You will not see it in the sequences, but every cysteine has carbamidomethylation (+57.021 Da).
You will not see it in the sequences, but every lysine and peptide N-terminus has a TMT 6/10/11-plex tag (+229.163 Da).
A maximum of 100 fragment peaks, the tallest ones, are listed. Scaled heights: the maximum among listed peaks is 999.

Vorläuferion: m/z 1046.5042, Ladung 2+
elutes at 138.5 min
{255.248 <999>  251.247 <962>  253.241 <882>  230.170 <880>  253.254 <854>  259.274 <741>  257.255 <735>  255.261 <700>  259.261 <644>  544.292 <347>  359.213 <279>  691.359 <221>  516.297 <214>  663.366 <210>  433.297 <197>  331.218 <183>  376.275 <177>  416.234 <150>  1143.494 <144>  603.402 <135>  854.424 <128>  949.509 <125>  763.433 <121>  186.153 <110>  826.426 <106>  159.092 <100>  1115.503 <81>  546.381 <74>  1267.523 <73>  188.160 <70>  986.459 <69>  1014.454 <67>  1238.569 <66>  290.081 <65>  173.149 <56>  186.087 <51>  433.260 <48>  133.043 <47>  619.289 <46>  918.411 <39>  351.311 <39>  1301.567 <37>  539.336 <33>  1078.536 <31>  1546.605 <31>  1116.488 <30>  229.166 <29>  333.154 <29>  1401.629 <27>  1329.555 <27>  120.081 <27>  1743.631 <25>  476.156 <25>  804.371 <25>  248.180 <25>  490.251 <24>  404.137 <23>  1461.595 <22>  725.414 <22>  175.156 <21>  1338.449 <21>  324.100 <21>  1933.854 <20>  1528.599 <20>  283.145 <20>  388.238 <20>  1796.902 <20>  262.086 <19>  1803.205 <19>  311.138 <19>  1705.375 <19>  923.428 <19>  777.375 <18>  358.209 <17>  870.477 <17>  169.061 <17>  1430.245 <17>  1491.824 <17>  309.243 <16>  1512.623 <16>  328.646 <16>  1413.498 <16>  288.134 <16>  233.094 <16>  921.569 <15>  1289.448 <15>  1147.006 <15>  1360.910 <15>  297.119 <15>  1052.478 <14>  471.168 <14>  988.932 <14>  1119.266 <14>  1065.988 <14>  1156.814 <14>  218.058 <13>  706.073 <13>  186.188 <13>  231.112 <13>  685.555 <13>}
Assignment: EGQFYCEWCGLGK
Est. probability: 99%
Protein match: Uncharacterized protein (MGAL_10B058600, A0A8B6F3H4)
Residues: 898-910
Taxon: Mytilus galloprovincialis
Observed mass: 2090.994 Da
Order not fixed by the main ion series: none
Peak assignments:
- imm(F), 120.081
- imm(C(cam)), 133.043
- imm(W), 159.092
- whole tag, 230.170
- a(1), 331.218
- internal GQF, 333.154
- b(1), 359.213
- y(1), 376.275
- a(2), 388.238
- internal WCG, 404.137
- b(2), 416.234
- y(2), 433.297
- internal FYC, 471.168
- internal CEW, 476.156
- a(3), 516.297
- b(3), 544.292
- y(3), 546.381
- y(4), 603.402
- a(4), 663.366
- b(4), 691.359
- y(5), 763.433
- a(5), 826.426
- b(5), 854.424
- y(6), 949.509
- a(6), 986.459
- b(6), 1014.454
- a(7), 1115.503
- b(7), 1143.494

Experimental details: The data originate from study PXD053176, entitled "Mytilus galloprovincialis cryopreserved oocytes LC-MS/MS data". The biological source of the sample is Mytilus galloprovincialis. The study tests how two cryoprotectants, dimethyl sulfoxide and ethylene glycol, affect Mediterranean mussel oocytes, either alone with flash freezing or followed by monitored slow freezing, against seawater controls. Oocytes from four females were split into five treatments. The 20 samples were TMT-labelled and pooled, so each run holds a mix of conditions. Recorded for this sample: material: oocytes; multiplexed conditions: seawater control, DMSO 1.5 M, ethylene glycol 1.5 M, each cryoprotectant with flash freezing or monitored slow freezing; fraction: 5. Peptides were produced with trypsin as the protease. Instrument for these spectra: LTQ Orbitrap Elite.